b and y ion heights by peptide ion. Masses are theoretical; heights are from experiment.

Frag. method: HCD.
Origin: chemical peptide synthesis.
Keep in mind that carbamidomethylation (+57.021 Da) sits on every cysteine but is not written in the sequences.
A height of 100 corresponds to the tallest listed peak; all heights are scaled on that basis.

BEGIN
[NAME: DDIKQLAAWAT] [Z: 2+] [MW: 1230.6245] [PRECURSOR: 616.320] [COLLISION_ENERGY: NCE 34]
m/z	intensità	assegnazione
120.066	97	y1
191.103	79	y2
231.061	20	b2
344.145	16	b3
377.182	12	y3
392.714	16	b7 2+
428.232	4	b8 2+
472.240	11	b4
521.272	13	b9 2+
556.790	7	b10 2+
600.299	28	b5
713.383	28	b6
760.399	3	y7
784.420	39	b7
855.457	100	b8
888.494	4	y8
1041.536	12	b9
END

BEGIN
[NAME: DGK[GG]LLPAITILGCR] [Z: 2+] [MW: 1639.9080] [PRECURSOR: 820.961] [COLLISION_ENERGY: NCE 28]
m/z	intensità	assegnazione
175.119	1	y1
392.171	3	y3
415.194	16	b3
505.255	3	y4
528.278	20	b4
618.339	1	y5
641.362	32	b5
719.387	7	y6
734.937	2	y12 2+
763.448	2	y13 2+
809.452	1	b7
832.471	3	y7
903.508	2	y8
922.536	2	b8
1000.561	100	y9
1113.645	26	y10
1226.729	17	y11
END

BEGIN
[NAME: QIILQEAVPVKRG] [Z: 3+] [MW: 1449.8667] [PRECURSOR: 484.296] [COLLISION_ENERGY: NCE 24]
m/z	intensità	assegnazione
242.150	32	b2
278.682	9	y5 2+
328.216	2	y6 2+
355.234	12	b3
363.735	1	y7 2+
428.256	5	y8 2+
468.318	3	b4
492.285	31	y9 2+
548.827	98	y10 2+
556.357	23	y5
605.369	100	y11 2+
655.425	3	y6
661.911	9	y12 2+
726.462	4	y7
796.456	1	b7
855.505	5	y8
983.563	2	y9
END

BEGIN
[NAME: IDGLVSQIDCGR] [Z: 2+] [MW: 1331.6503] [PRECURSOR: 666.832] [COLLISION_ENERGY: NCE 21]
m/z	intensità	assegnazione
229.118	6	b2
232.140	3	y2
286.140	20	b3
392.171	7	y3
399.224	23	b4
467.724	2	y8 2+
498.292	23	b5
507.198	20	y4
524.266	1	y9 2+
552.777	11	y10 2+
585.324	2	b6
610.290	3	y11 2+
620.282	19	y5
713.383	7	b7
748.341	14	y6
826.467	7	b8
835.373	100	y7
934.441	48	y8
941.494	2	b9
1047.525	2	y9
1104.547	9	y10
1219.574	5	y11
END